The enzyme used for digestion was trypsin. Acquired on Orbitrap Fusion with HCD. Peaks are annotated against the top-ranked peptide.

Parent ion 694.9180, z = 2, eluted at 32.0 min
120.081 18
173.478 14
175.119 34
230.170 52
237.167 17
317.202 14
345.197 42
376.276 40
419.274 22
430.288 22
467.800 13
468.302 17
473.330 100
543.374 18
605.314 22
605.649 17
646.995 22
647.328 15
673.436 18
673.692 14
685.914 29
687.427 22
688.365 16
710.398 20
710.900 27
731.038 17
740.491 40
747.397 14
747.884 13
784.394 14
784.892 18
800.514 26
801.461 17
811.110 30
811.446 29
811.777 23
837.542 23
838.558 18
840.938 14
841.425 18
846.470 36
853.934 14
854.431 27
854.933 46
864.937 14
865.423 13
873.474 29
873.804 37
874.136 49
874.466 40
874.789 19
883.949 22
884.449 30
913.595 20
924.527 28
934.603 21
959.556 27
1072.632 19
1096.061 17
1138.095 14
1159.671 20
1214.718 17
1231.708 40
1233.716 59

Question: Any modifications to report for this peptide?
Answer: Yep: a TMT 6/10/11-plex tag on the N-terminus.

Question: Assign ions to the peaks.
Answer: 230.170 is cleaved tag; 846.470 is y8; 175.119 is y1; 685.914 is p-H2O 2+; 959.556 is y9; 800.514 is b6; 430.288 is b2; 687.427 is b5; 913.595 is b7; 1072.632 is y10; 543.374 is b3; 1214.718 is b10; 317.202 is b1

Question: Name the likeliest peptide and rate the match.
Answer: (+229.16)-SLLGSILTAER, near certain

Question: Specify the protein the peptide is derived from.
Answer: Ion transport domain-containing protein (CHLRE_02g112200v5, A0A2K3E314), residues 1643 to 1653.

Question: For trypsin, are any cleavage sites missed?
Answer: Count: 0.

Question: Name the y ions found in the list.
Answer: y1, y8, y9 and y10.

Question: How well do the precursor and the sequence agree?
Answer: Error in ppm: -1.7 (calculated m/z 694.9192).